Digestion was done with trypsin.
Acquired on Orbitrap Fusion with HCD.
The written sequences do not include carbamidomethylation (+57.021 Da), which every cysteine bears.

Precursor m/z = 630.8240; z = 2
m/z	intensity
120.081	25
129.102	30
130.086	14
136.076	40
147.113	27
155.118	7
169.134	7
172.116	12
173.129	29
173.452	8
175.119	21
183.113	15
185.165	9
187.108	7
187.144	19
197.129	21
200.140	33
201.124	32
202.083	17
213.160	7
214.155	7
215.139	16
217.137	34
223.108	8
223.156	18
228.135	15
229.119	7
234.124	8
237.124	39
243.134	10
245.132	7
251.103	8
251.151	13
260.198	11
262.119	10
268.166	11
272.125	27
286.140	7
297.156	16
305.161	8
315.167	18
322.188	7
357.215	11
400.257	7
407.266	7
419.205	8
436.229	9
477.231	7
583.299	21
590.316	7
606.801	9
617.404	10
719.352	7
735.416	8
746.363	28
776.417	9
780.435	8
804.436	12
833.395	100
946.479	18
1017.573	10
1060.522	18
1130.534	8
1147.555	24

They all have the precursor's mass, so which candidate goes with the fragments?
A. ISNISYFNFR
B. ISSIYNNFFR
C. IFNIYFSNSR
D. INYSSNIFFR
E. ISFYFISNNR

Answer: A
Counting the matched b and y ions gives 11 for A, 6 for B, 2 for C, 4 for D and 4 for E.

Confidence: 0.99
Peak annotations: 120.081 imm F | 136.076 imm Y | 173.129 a(2) | 175.119 y(1) | 183.113 b(2)-H2O | 200.140 NI-CO internal | 201.124 b(2) | 202.083 SN internal | 223.108 SY-CO internal | 228.135 NI internal | 234.124 FN-CO internal | 251.103 SY internal | 262.119 FN internal | 297.156 b(3)-H2O | 305.161 y(2)-NH3 | 315.167 b(3) | 322.188 y(2) | 419.205 y(3)-NH3 | 436.229 y(3) | 583.299 y(4) | 746.363 y(5) | 833.395 y(6) | 946.479 y(7) | 1060.522 y(8) | 1130.534 y(9)-NH3 | 1147.555 y(9)